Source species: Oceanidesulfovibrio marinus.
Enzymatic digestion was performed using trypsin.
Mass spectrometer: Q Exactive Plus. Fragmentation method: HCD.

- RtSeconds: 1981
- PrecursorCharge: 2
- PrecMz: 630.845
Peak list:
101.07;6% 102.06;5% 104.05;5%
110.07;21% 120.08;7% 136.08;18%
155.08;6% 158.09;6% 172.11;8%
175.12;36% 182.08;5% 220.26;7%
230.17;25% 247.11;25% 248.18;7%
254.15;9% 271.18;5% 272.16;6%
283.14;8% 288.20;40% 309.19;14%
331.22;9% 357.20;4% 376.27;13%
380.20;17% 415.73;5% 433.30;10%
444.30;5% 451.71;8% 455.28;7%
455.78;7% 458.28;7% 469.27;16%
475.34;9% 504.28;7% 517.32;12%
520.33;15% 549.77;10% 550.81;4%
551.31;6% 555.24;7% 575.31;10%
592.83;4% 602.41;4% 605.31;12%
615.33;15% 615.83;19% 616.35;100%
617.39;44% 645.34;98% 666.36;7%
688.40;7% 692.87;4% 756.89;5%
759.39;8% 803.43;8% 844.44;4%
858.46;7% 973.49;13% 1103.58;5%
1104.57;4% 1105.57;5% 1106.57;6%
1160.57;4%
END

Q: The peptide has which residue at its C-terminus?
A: Residue: arginine (R).

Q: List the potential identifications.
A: [TMT6plex]-TLGDPMEIR
Chance of being right: 0.99
Alternatives: none close

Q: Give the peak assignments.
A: immonium E 102.06; immonium M 104.05; y1-NH3+ 158.09; y1+ 175.12; cleaved tag 230.17; y2-NH3+ 271.18; y2+ 288.20; b1+ 331.22; b2+ 444.30; b4+ 616.35; y5+ 645.34; b6+ 844.44; b7+ 973.49

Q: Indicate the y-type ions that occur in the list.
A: y1, y2 and y5.